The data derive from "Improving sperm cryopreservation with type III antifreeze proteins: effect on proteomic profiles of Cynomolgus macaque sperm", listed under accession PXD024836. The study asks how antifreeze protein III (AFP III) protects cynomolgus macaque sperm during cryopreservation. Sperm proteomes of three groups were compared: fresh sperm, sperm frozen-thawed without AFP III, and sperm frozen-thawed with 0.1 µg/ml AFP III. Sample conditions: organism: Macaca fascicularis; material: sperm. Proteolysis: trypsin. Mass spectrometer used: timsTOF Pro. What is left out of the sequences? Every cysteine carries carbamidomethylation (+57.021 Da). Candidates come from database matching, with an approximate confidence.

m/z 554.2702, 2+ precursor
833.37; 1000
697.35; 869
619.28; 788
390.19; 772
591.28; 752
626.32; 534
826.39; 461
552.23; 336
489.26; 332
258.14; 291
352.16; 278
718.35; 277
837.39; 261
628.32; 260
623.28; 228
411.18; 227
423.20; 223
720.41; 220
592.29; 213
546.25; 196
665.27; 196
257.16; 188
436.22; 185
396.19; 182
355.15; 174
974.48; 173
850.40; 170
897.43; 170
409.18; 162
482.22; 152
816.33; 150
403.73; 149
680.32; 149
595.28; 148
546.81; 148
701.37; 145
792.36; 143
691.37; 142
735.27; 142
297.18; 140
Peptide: [Glu->pyro-Glu]-EVAEAHVDQK
Chance of being right: 0.75
Precursor neutral mass: 1106.526 Da
Ions assigned:
833.37; 1000 b8
697.35; 869 y6
619.28; 788 b6
390.19; 772 y3
591.28; 752 a6
626.32; 534 y5
826.39; 461 y7
552.23; 336 unassigned
489.26; 332 y4
258.14; 291 y2-NH3
352.16; 278 unassigned
718.35; 277 b7
837.39; 261 unassigned
628.32; 260 unassigned
623.28; 228 unassigned
411.18; 227 b4
423.20; 223 int(AHVD)
720.41; 220 unassigned
592.29; 213 unassigned
546.25; 196 unassigned
665.27; 196 unassigned
257.16; 188 unassigned
436.22; 185 unassigned
396.19; 182 unassigned
355.15; 174 unassigned
974.48; 173 unassigned
850.40; 170 unassigned
897.43; 170 y8
409.18; 162 int(AEAH)
482.22; 152 b5
816.33; 150 unassigned
403.73; 149 unassigned
680.32; 149 unassigned
595.28; 148 unassigned
546.81; 148 unassigned
701.37; 145 unassigned
792.36; 143 unassigned
691.37; 142 unassigned
735.27; 142 unassigned
297.18; 140 unassigned